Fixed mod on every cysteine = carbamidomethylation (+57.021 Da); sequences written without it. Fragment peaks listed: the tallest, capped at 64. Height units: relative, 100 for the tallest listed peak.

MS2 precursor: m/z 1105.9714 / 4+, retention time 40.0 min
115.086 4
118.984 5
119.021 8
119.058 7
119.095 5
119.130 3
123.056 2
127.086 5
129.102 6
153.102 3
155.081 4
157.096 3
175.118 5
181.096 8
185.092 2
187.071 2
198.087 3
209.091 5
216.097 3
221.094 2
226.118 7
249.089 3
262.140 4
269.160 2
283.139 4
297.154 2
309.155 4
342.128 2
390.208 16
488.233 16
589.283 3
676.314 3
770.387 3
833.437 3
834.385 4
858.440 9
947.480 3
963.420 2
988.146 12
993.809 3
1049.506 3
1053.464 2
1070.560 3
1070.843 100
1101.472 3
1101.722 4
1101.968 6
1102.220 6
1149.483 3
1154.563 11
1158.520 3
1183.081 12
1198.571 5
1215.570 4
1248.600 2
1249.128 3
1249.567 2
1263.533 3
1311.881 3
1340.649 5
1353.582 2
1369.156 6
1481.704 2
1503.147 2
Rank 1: GEEKKDDENIPMETEETHLEETTESQQNGEEGTSTPEDK
Confidence: high
Elemental formula: C177H278N48O82S; Monoisotopic mass: 4419.8780 Da; Share of listed intensity explained: 19%; Cleavages seen: 10 of 38; Protein match: SWI/SNF-related matrix-associated actin-dependent regulator of chromatin subfamily E member 1 (SMARCE1, Q969G3); Observed mass: 4419.856 Da; Order not fixed by the main ion series: G1-E2, E3-I10, P11-Q27, G29-E30, G32-T33, P36-E37, D38-K39
Labelled peaks:
ion	m/z
y2	262.140
y4	488.233
y5	589.283
y6	676.314
y8	834.385
y9	963.420
y11	1149.483
y12	1263.533
b2	187.071
b10	1158.520
b27 3+	1053.464
b35 3+	1311.881
y1-H2O	129.102
precursor-H2O 4+	1101.472
precursor-NH3 4+	1101.722
precursor-NH3 4+ M+1	1101.968
precursor-NH3 4+ M+2	1102.220

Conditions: The sample originates from Homo sapiens. Sample conditions: strain: Expi293F; material: purified recombinant PBAF complex bound to acetylated nucleosome; treatment: DSS cross-linking with ADP-BeF3. Protein cleavage by trypsin. Fragmentation by HCD; spectra measured on Q Exactive.